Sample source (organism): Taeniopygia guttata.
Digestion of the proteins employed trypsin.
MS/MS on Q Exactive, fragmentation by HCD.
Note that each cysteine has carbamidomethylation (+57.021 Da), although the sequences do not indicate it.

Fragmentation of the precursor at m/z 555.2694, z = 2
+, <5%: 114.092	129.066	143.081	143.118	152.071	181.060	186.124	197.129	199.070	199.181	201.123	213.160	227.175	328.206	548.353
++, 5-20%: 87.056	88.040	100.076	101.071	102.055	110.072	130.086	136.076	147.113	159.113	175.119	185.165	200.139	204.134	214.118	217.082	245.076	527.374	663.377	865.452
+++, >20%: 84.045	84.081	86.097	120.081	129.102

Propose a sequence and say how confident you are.
DEAMDLLFR [almost certain]

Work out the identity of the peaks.
84.045  Imm-E-H2O
86.097  Imm-L/I
88.040  a1
102.055  Imm-E
120.081  Imm-F
175.119  y1
199.181  internal-LL-CO
217.082  a2
227.175  internal-LL
245.076  b2
548.353  y4
663.377  y5
865.452  y7

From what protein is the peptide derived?
C-type lectin domain-containing protein (A0A674HLX0), residues 172 to 180; number of other genes with the same peptide: 7.